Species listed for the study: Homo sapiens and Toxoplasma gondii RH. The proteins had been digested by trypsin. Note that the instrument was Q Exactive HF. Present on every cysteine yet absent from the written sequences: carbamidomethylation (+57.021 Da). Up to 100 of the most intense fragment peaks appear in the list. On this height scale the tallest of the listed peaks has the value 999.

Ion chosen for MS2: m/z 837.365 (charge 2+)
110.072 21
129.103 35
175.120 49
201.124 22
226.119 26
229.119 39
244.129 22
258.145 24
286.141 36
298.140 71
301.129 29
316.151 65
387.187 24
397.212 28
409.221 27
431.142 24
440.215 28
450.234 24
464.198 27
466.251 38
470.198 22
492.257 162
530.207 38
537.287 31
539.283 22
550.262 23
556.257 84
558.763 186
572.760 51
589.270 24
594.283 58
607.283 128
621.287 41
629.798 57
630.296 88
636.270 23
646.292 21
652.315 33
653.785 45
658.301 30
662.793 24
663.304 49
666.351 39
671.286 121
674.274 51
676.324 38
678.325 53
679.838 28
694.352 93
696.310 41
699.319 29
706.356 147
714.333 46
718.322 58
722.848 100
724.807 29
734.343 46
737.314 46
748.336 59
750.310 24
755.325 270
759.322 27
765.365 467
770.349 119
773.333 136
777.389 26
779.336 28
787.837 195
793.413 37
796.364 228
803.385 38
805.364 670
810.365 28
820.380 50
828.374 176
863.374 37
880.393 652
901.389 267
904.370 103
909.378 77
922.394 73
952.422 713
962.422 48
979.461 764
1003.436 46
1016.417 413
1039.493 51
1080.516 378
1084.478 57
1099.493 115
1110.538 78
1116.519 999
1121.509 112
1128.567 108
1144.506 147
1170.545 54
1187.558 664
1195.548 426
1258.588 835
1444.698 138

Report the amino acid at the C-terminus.
Arginine, written R.

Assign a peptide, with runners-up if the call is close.
1. VGEEDKDMVDM(+15.99)AYR | 99%

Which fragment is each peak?
129.103 (a2), 175.120 (y1), 258.145 (a3), 286.141 (b3), 409.221 (y3), 492.257 (y4-CH4SO), 530.207 (b5), 556.257 (y4), 572.760 (y9++), 607.283 (y5-CH4SO), 658.301 (b6), 671.286 (y5), 706.356 (y6-CH4SO), 750.310 (b13++), 755.325 (b7-H2O), 759.322 (y12++), 770.349 (y6), 773.333 (b7), 787.837 (y13++), 805.364 (precursor-CH4SO++), 901.389 (y7), 904.370 (b8), 952.422 (y8-CH4SO), 1003.436 (b9), 1016.417 (y8), 1080.516 (y9-CH4SO), 1144.506 (y9), 1195.548 (y10-CH4SO)